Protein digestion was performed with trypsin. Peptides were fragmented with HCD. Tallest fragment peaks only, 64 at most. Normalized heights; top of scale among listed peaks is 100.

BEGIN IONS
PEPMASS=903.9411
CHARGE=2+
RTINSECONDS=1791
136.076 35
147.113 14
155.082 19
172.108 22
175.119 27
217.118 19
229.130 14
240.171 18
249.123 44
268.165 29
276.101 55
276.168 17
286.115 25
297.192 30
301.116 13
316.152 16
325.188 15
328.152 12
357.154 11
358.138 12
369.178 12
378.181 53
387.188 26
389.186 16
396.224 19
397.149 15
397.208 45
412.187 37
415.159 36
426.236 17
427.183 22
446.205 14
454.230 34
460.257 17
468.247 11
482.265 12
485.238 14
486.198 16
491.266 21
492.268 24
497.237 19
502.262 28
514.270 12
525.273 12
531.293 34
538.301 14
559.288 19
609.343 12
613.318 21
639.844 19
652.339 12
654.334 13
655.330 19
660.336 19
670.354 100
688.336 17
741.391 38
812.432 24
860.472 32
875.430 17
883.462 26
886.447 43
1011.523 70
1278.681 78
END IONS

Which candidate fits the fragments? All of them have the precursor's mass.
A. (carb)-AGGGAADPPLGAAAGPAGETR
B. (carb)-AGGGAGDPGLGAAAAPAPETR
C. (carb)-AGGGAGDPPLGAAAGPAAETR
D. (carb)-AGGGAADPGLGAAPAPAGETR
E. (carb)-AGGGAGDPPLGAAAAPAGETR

Choose B, (carb)-AGGGAGDPGLGAAAAPAPETR.

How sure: 99%
Peak assignments:
mz,ion
175.119,y1+
268.165,internal PGL
276.168,y2+
286.115,b4+
301.116,internal GAGD
325.188,internal PGLG
328.152,internal PET
357.154,b5+
396.224,internal PGLGA
485.238,y4-NH3+
502.262,y4+
639.844,y14++
652.339,y6-H2O+
670.354,y6+
741.391,y7+
812.432,y8+
883.462,y9+
1011.523,y11+
1278.681,y14+